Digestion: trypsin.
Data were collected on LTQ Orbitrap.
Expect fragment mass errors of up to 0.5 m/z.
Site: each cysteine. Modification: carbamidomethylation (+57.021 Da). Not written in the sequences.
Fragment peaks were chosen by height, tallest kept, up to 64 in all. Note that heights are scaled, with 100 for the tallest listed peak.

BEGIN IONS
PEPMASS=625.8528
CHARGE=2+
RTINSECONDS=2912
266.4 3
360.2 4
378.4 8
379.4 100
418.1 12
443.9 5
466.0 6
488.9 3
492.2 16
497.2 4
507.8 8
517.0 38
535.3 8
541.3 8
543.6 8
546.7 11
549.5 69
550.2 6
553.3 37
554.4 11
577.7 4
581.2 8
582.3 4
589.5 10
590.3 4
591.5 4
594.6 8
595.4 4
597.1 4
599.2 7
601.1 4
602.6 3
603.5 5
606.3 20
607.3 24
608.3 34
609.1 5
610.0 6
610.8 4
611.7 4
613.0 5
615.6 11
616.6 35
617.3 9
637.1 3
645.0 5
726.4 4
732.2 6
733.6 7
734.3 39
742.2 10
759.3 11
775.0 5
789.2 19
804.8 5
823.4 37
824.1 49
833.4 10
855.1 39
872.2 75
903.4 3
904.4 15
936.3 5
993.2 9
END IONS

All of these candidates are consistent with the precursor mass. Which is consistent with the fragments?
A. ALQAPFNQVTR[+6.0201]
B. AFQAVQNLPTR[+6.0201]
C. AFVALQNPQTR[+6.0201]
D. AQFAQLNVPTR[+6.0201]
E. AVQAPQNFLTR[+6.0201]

AFQAVQNLPTR[+6.0201], choice B. Matched b and y fragment ions: 2 for A, 12 for B, 3 for C, 7 for D and 2 for E.

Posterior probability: 99%
Assigned peaks:
418.1 → b4
492.2 → y4
517.0 → y9++ or b5
606.3 → y5
616.6 → precursor-H2O++
734.3 → y6
742.2 → b7-NH3
759.3 → b7
833.4 → y7
872.2 → b8
904.4 → y8